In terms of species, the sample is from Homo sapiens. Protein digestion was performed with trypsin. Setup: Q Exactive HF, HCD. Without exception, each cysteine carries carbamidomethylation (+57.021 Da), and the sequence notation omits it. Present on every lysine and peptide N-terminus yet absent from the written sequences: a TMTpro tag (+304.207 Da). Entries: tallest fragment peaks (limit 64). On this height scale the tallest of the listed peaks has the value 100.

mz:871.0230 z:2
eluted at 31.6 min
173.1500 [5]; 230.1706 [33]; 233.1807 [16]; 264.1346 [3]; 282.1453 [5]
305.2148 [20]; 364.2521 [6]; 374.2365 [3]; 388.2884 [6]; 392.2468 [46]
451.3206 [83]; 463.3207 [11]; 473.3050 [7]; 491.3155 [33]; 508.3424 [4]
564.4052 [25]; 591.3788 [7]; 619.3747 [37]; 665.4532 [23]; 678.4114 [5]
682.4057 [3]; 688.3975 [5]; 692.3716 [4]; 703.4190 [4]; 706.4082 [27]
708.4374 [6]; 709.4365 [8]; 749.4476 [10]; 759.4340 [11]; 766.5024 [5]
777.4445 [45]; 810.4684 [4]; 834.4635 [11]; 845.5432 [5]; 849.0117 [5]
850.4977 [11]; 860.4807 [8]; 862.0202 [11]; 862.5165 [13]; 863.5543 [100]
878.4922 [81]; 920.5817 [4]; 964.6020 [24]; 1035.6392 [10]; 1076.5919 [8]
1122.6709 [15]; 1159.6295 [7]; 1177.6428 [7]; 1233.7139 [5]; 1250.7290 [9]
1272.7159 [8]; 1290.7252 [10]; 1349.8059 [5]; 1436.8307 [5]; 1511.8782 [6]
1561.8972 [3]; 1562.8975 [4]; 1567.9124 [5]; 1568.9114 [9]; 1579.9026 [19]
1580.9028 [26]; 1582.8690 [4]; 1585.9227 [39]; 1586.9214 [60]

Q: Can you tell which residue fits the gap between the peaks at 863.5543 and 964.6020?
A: The match is threonine (T): gap 101.0477, residue mass 101.0477.

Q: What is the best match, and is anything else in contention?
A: SVQSATPTTIK [almost certain, 99%]

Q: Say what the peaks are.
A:
- 451.3206: y1
- 564.4052: y2
- 665.4532: y3
- 766.5024: y4
- 863.5543: y5
- 964.6020: y6
- 1035.6392: y7
- 1122.6709: y8
- 1250.7290: y9
- 1349.8059: y10
- 392.2468: b1
- 491.3155: b2
- 619.3747: b3
- 706.4082: b4
- 777.4445: b5
- 878.4922: b6
- 1076.5919: b8
- 1177.6428: b9
- 1290.7252: b10
- 845.5432: y5-H2O
- 1233.7139: y9-NH3
- 473.3050: b2-H2O
- 688.3975: b4-H2O
- 759.4340: b5-H2O
- 860.4807: b6-H2O
- 1159.6295: b9-H2O
- 1272.7159: b10-H2O
- 364.2521: a1
- 463.3207: a2
- 591.3788: a3
- 678.4114: a4
- 749.4476: a5
- 850.4977: a6
- 862.0202: prec-H2O^2
- 862.5165: prec-NH3^2
- 305.2148: cleaved tag

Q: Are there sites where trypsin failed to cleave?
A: None present.

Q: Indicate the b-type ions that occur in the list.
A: b1, b2, b3, b4, b5, b6, b8, b9 and b10.

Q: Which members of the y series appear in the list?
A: y1, y2, y3, y4, y5, y6, y7, y8, y9 and y10.